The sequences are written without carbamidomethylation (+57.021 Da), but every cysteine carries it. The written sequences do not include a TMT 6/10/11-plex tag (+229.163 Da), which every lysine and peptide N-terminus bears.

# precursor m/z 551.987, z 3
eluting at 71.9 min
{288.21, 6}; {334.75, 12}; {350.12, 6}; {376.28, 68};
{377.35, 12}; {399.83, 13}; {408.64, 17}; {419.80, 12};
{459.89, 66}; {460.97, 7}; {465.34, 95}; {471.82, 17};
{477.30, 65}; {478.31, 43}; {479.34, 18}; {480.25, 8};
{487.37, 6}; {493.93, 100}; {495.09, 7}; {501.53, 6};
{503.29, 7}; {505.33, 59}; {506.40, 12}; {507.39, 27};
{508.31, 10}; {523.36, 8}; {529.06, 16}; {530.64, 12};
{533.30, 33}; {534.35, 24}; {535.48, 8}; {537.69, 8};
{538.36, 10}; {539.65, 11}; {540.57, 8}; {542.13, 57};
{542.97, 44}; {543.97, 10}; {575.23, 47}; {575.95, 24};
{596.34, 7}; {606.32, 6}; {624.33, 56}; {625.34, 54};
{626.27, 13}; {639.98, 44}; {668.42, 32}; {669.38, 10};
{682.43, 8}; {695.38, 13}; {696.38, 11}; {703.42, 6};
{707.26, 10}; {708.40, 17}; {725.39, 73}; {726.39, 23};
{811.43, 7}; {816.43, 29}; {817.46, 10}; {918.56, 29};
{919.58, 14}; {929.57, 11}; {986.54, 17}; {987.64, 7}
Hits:
#1 SADVTLIGYEK - 99%
Modified residues: only the fixed ones
Elemental formula: C69[13C]8H126N14[15N]2O23
Bond coverage: 7 of 10
Protein match: Carboxysome assembly protein CcmO (ccmO, P46205)
Protein positions: 38-48
Species: Synechococcus elongatus
Precursor neutral mass: 1652.939 Da
Residues whose order the peaks leave open: S1-D3, V4-T5
Ions assigned: 334.75 (y3²⁺); 376.28 (y1); 377.35 (y1 M+1); 399.83 (b6-H2O²⁺); 408.64 (b6²⁺); 419.80 (y5²⁺); 465.34 (b7²⁺); 487.37 (y2-H2O); 493.93 (b8²⁺); 503.29 (b3); 505.33 (y2); 506.40 (y2 M+1); 575.23 (b9²⁺); 639.98 (b10²⁺); 668.42 (y3); 703.42 (b5); 708.40 (y4-NH3); 725.39 (y4); 726.39 (y4 M+1); 816.43 (b6); 817.46 (b6 M+1); 929.57 (b7); 986.54 (b8); 987.64 (b8 M+1)

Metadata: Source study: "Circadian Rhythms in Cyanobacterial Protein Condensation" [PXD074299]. The sample comes from Synechococcus elongatus PCC 7942 = FACHB-805. Experimental condition: strain: PCC 7942; time: dawn; extract: soluble supernatant fraction. Digestion of the proteins employed trypsin. How were the spectra acquired? On Orbitrap Fusion Lumos, using CID. MS2 resolution: low (0.5 m/z tolerance).